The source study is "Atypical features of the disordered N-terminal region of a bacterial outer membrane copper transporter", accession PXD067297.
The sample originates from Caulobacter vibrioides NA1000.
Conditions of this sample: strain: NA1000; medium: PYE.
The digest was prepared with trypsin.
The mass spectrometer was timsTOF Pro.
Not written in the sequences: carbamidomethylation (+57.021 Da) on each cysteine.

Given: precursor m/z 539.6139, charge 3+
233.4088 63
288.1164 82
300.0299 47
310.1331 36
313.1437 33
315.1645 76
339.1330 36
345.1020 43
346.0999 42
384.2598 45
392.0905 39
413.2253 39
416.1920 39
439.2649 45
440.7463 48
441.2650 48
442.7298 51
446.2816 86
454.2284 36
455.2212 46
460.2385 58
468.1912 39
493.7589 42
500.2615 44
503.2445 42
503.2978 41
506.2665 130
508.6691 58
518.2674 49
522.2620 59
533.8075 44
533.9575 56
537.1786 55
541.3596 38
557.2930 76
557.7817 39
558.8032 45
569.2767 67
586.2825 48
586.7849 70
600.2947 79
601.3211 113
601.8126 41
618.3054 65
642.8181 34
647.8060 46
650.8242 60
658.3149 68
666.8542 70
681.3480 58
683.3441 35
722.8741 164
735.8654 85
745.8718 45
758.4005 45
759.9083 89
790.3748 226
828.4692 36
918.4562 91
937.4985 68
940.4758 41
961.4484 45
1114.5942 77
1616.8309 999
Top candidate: TADKSPVKNDDLWK (confident, 99%)
Modified residues: none
Molecular formula: C71H113N19O24
Theoretical neutral mass: 1615.8206 Da
Error: -0.4 ppm
Explained intensity: 53%
Residues the ladder does not order: N9-D11
Matched peaks: 446.2816 is y3 | 790.3748 is y6 | 918.4562 is y7 | 1114.5942 is y9 | 601.3211 is y10++ | 722.8741 is y12++ | 758.4005 is y13++ | 288.1164 is b3 | 503.2445 is b5 | 600.2947 is b6 | 586.2825 is b11++ | 642.8181 is b12++ | 735.8654 is b13++ | 658.3149 is y5-H2O | 500.2615 is y8-H2O++ | 681.3480 is b7-H2O | 1616.8309 is parent | 315.1645 is int(ADK) | 345.1020 is int(NDD) | 439.2649 is int(PVKN)